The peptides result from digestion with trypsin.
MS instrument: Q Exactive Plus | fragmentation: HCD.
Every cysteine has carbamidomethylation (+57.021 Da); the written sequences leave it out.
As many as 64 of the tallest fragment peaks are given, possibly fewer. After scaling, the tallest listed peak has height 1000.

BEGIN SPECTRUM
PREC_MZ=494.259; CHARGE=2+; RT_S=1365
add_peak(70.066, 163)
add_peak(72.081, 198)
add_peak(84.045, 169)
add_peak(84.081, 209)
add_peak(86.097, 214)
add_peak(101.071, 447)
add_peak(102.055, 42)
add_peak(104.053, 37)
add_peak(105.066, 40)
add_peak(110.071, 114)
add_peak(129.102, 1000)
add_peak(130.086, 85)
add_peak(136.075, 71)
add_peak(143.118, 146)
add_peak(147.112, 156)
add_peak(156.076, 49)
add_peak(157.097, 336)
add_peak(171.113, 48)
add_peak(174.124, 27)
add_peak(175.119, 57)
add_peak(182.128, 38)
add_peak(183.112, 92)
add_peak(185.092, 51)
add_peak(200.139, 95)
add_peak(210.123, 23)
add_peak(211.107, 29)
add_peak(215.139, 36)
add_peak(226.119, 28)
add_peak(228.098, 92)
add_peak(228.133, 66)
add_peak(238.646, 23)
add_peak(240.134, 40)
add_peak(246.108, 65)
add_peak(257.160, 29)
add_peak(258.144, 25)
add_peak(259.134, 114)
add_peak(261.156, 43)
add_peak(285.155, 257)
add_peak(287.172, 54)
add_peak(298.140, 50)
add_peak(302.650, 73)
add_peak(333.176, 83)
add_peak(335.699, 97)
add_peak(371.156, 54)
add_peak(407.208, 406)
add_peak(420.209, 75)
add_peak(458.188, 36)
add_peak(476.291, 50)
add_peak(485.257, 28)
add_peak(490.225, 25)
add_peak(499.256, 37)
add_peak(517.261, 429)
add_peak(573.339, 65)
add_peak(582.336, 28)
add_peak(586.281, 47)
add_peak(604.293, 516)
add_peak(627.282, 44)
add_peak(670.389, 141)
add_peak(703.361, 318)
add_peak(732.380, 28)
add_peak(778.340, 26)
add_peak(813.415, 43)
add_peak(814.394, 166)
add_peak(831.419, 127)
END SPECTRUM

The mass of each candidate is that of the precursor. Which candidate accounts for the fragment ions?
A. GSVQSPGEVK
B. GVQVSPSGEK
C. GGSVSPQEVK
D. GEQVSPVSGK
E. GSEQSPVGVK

B, which is GVQVSPSGEK.

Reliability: 99%
Interpreted peaks: 147.11 = y1, 333.18 = y3, 420.21 = y4, 517.26 = y5, 259.13 = y5^2, 604.29 = y6, 302.65 = y6^2, 703.36 = y7, 831.42 = y8, 157.10 = b2, 285.16 = b3, 130.09 = y1-NH3, 258.14 = y2-H2O, 586.28 = y6-H2O, 813.42 = y8-H2O, 814.39 = y8-NH3, 407.21 = y8-H2O^2, 129.10 = a2, 257.16 = a3, 485.26 = precursor-H2O^2, 185.09 = int. SP, 200.14 = int. VQ-CO, 228.13 = int. VQ, 371.16 = int. PSGE, 70.07 = imm P, 72.08 = imm V, 84.05 = imm E-H2O, 84.08 = imm K-NH3, 101.07 = imm Q, 102.06 = imm E